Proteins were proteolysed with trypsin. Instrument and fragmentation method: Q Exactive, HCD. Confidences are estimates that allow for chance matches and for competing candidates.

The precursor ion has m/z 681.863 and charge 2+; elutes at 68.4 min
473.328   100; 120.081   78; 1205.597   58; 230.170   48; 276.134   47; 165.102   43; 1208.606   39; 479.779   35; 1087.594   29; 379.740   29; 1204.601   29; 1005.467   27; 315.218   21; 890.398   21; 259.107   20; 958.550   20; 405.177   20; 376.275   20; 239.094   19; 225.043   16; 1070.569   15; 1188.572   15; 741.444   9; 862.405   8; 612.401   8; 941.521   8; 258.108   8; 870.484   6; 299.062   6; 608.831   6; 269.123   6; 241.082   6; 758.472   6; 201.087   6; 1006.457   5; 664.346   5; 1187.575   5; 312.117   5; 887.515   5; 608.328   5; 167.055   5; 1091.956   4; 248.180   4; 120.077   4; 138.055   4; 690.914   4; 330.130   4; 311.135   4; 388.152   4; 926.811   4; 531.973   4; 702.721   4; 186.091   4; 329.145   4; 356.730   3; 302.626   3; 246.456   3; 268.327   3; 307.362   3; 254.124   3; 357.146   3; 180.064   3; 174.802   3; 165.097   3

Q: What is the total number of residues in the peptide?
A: Length: 9 residues.

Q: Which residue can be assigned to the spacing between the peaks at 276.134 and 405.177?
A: The spacing comes out at 129.043. That corresponds to glutamate (E), residue mass 129.043.

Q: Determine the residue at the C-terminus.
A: K = lysine.

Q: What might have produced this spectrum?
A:
1. FQEAEERPK(+229.16) | 99%

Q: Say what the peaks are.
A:
473.328	y2
120.081	imm. F
230.170	tag ion
276.134	b2
479.779	y6²⁺
1087.594	y7
379.740	y4²⁺
890.398	b7
259.107	b2-NH3
958.550	y6
405.177	b3
376.275	y1
1070.569	y7-NH3
741.444	y4-NH3
862.405	a7
612.401	y3-NH3
941.521	y6-NH3
258.108	internal-QE
870.484	y5-NH3
608.831	y8²⁺ isotope
758.472	y4
201.087	internal-EA
312.117	internal-EAE-H2O
887.515	y5
608.328	y8²⁺
330.130	internal-EAE
311.135	internal-QEA-H2O
388.152	b3-NH3
329.145	internal-QEA

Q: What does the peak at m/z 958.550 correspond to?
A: m/z 958.550 corresponds to y6, i.e. the last 6 residues (AEERPK), charge 1+.